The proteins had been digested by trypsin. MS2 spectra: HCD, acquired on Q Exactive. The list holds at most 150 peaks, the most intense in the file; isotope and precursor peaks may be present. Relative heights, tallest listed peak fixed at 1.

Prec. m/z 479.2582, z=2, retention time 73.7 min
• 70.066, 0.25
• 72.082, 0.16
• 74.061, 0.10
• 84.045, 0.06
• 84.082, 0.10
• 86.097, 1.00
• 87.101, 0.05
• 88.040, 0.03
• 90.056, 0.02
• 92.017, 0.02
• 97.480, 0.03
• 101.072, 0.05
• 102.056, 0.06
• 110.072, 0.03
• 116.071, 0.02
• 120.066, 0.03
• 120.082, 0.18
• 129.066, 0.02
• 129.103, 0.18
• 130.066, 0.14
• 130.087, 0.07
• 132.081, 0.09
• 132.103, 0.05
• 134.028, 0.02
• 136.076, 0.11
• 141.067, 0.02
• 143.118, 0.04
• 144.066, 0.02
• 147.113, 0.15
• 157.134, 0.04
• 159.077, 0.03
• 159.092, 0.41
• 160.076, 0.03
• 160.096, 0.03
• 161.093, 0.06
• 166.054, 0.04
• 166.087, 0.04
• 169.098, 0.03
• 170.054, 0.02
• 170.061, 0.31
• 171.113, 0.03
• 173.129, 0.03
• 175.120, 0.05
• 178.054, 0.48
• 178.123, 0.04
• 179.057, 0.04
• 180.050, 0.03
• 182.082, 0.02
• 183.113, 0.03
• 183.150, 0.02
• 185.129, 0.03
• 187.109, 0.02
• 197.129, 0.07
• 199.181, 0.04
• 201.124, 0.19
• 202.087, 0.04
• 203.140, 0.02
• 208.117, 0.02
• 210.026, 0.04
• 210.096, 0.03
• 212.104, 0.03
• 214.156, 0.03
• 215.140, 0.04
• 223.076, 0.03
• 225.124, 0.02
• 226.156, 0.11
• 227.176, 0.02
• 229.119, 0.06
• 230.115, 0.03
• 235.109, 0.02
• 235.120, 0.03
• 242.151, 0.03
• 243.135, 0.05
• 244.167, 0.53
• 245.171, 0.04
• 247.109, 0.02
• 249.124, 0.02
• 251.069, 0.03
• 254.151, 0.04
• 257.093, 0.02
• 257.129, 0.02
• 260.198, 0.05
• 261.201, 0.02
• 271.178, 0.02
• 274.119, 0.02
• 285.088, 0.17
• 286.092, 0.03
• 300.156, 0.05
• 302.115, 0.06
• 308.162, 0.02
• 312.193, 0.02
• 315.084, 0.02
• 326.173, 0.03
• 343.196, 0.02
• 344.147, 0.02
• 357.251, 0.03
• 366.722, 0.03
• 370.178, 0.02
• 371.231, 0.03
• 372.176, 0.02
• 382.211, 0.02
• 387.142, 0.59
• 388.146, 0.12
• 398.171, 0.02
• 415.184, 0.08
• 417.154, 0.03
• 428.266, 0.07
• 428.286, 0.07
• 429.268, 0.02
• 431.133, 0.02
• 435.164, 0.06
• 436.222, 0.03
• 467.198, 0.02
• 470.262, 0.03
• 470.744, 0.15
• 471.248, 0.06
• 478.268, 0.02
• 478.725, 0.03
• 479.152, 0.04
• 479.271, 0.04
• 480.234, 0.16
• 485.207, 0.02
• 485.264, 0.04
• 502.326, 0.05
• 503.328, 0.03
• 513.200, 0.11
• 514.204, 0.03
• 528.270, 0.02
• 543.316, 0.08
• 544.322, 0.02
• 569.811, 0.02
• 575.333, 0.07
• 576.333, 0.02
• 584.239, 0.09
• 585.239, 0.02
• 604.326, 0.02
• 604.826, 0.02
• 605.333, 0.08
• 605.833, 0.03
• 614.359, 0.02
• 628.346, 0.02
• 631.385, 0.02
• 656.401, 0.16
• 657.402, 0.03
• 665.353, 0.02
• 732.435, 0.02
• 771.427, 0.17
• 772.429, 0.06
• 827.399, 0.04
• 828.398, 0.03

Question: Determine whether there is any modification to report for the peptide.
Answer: No, nothing to report.

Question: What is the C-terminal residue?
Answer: K (lysine).

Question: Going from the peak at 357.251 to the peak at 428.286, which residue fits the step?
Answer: A difference of 71.035 is observed; it matches alanine (A), residue mass 71.037.

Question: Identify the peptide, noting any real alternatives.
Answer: WDLDALPK - 99%

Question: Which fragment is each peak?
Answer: {"86.097": "immonium L/I", "244.167": "y2+", "159.092": "immonium W", "70.066": "immonium P", "129.103": "y1-H2O+", "771.427": "y7+", "656.401": "y6+", "470.744": "parent-NH3++", "147.113": "y1+", "226.156": "y2-H2O+", "84.082": "immonium K-NH3", "543.316": "y5+", "415.184": "int. DLDA", "428.286": "y4+", "130.087": "y1-NH3+", "302.115": "b2+", "772.429": "y7+ M+1", "471.248": "parent-NH3++ M+1", "87.101": "immonium L/I M+1", "300.156": "int. LDA", "245.171": "y2+ M+1", "357.251": "y3+", "657.402": "y6+ M+1", "88.040": "immonium D", "160.096": "immonium W M+1", "274.119": "a2+", "544.322": "y5+ M+1", "344.147": "int. DLD"}